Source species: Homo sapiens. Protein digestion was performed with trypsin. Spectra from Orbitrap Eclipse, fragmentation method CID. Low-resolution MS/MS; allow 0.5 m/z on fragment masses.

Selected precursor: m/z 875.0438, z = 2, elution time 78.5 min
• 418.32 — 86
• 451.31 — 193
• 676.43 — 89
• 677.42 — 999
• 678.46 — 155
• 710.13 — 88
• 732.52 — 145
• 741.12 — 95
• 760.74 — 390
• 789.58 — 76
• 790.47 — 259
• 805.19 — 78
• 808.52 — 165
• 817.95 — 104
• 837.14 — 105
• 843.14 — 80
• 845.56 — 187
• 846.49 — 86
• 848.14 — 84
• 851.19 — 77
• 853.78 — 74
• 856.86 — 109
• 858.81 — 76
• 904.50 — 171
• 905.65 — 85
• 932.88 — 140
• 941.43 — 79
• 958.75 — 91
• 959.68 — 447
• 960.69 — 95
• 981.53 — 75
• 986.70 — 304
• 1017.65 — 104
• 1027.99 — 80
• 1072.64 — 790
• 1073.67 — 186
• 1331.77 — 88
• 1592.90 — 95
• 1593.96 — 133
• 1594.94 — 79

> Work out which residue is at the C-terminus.
Lysine [K].

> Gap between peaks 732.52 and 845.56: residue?
They sit 113.04 apart, and that matches leucine or isoleucine (L/I) (residue mass 113.08).

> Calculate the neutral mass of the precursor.
1748.073 Da, from (m/z − 1.00728) × 2.

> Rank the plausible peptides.
[TMTpro]-LNSLLNIPEK[TMTpro] (prob. 0.99)

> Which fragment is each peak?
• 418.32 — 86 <b1>
• 451.31 — 193 <y1>
• 676.43 — 89 <?>
• 677.42 — 999 <y3>
• 678.46 — 155 <y3 M+1>
• 710.13 — 88 <?>
• 732.52 — 145 <b4>
• 741.12 — 95 <?>
• 760.74 — 390 <?>
• 789.58 — 76 <?>
• 790.47 — 259 <y4>
• 805.19 — 78 <?>
• 808.52 — 165 <?>
• 817.95 — 104 <?>
• 837.14 — 105 <?>
• 843.14 — 80 <?>
• 845.56 — 187 <b5>
• 846.49 — 86 <b5 M+1>
• 848.14 — 84 <?>
• 851.19 — 77 <?>
• 853.78 — 74 <?>
• 856.86 — 109 <?>
• 858.81 — 76 <?>
• 904.50 — 171 <y5>
• 905.65 — 85 <y5 M+1>
• 932.88 — 140 <?>
• 941.43 — 79 <?>
• 958.75 — 91 <?>
• 959.68 — 447 <b6>
• 960.69 — 95 <b6 M+1>
• 981.53 — 75 <?>
• 986.70 — 304 <?>
• 1017.65 — 104 <y6>
• 1027.99 — 80 <?>
• 1072.64 — 790 <b7>
• 1073.67 — 186 <b7 M+1>
• 1331.77 — 88 <y9>
• 1592.90 — 95 <?>
• 1593.96 — 133 <?>
• 1594.94 — 79 <?>

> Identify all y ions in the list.
y1, y3, y4, y5, y6 and y9.

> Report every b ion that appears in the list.
b1, b4, b5, b6 and b7.